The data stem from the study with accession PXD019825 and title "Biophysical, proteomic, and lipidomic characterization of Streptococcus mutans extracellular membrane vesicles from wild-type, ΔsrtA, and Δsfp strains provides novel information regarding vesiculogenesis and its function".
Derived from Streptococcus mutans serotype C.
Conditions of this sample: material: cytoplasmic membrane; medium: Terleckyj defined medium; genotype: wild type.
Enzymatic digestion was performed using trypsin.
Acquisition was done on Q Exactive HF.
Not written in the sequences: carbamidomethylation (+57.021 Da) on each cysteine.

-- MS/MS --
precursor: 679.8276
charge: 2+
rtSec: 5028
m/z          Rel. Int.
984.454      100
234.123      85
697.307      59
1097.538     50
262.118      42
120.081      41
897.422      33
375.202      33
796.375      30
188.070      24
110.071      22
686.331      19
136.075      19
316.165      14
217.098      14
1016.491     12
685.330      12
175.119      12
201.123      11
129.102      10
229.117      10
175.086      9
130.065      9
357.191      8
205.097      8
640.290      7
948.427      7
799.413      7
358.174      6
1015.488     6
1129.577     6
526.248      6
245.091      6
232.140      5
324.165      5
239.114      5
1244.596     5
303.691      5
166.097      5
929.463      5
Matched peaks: y9 = 984.454, a2 = 234.123, y6 = 697.307, y10 = 1097.538, b2 = 262.118, imm(F) = 120.081, y8 = 897.422, b3 = 375.202, y7 = 796.375, imm(Y) = 136.075, y1 = 175.119, int(LS) = 201.123, b3-H2O = 357.191, y5 = 640.290, b3-NH3 = 358.174, y4 = 526.248, b2-NH3 = 245.091, y2 = 232.140, y11 = 1244.596
Proposed peptide: NFLSTVGNYMGR [0.99]
Elemental formula: C59H91N17O18S; Theoretical neutral mass: 1357.6449 Da; Precursor mass error: -3.1 ppm; Share of listed intensity explained: 72%; Cleavages seen: 10 of 11; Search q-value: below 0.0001; Measured neutral mass: 1357.641 Da; Order taken from the database: Y9-M10